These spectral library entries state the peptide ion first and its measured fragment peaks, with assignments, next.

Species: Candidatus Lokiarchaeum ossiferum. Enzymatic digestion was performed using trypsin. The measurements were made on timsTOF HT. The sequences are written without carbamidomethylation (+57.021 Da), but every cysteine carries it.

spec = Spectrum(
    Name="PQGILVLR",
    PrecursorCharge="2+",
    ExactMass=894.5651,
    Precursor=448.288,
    peak_list=[(214.079, 3), (226.117, 5, "b2"), (260.582, 3), (383.265, 7, "int GILV"), (387.271, 4, "y3"), (390.754, 13), (390.763, 3), (391.688, 3), (395.226, 4), (424.769, 3), (435.273, 6), (439.754, 2), (439.776, 9, "prec-NH3^2+"), (466.305, 2), (472.355, 2), (480.290, 2), (500.355, 24, "y4"), (501.352, 7), (515.254, 3), (515.760, 8), (542.285, 3), (564.318, 4), (565.288, 3), (565.294, 3), (613.424, 3), (613.443, 8, "y5"), (630.373, 3), (632.389, 3), (670.320, 3), (670.460, 100, "y6"), (701.373, 3), (702.391, 2), (763.377, 2), (780.507, 7), (781.495, 30, "y7-NH3"), (798.520, 72, "y7"), (799.549, 3), (808.510, 3), (930.441, 4), (932.445, 3)]
)
P(correct): 0.99